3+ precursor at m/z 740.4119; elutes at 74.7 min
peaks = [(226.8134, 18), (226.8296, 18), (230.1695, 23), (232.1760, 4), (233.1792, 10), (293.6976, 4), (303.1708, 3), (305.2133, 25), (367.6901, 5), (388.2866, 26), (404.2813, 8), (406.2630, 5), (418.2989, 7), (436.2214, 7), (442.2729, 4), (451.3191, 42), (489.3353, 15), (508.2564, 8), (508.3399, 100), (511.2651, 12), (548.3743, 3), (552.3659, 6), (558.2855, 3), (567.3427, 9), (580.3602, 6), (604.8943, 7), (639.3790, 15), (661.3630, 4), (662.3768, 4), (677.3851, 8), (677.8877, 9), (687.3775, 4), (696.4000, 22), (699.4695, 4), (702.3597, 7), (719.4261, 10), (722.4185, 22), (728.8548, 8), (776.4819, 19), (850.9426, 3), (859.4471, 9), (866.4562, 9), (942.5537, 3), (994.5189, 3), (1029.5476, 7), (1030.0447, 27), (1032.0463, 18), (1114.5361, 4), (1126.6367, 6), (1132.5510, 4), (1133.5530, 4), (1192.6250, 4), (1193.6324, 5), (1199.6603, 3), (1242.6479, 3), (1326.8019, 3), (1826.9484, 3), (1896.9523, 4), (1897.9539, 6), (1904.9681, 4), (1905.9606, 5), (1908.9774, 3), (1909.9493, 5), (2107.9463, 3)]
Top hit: [TMTpro]-TITMDVQPQDVITK[TMTpro] + a sodium ion in place of a proton (+21.982 Da) (site open)
Chance of being right: 40%
Other candidates: something else, probability 60%
Observed mass: 2218.214 Da
Annotated peaks: 305.2133 (whole tag) | 406.2630 (b1) | 451.3191 (y1) | 552.3659 (y2) | 677.3851 (y9++) | 677.8877 (y9++ isotope) | 850.9426 (y12++) | 866.4562 (b5) | 1126.6367 (y7)

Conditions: Proteins were subjected to digestion with trypsin. Recorded on Orbitrap Fusion Lumos.